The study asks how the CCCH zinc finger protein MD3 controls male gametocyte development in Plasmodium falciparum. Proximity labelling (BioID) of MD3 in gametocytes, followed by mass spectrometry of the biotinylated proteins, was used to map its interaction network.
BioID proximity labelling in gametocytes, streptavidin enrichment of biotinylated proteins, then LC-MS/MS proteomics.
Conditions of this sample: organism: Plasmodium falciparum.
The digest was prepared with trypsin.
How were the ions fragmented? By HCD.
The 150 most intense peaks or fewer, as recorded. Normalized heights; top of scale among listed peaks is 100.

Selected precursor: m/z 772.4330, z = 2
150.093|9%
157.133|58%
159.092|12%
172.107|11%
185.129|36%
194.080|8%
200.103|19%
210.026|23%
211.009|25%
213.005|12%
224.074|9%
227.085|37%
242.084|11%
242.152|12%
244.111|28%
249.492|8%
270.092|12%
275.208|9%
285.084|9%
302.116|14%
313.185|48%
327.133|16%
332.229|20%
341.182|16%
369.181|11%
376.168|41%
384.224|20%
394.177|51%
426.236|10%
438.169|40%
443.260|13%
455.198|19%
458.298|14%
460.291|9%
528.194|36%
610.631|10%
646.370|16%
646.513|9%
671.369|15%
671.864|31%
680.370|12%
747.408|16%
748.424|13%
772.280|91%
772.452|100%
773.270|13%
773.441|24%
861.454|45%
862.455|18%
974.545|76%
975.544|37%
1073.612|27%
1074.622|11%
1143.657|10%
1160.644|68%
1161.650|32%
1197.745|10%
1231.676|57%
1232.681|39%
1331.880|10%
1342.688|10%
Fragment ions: 275.21 is y2+ +KK, 332.23 is y3+ +G, 460.29 is y4+ +Q, 646.37 is y5+ +W, 747.41 is y6+ +T, 861.45 is y7+ +N, 974.55 is y8+ +L, 1073.61 is y9+ +V, 1160.64 is y10+ +S, 1231.68 is y11+ +A, 680.37 is y12++ +Q, 185.13 is b2+ +AL, 313.19 is b3+ +Q, 384.22 is b4+ +A, 443.26 is y4-NH3+, 1342.69 is y12-NH3+, 671.37 is y12-H2O++, 671.86 is y12-NH3++, 157.13 is a2+, 172.11 is int QA-CO, 200.10 is int QA, 242.15 is int LQ, 159.09 is imm(W), 862.46 is y7+ iso1, 975.54 is y8+ iso1, 1074.62 is y9+ iso1, 1161.65 is y10+ iso1, 1232.68 is y11+ iso1
Peptide matches:
  ALQASVLNTWQGKK 99%
Modifications: none; Monoisotopic mass: 1542.8518 Da; Intensity explained: 51%; Measured neutral mass: 1542.851 Da; Order taken from the database: A1-L2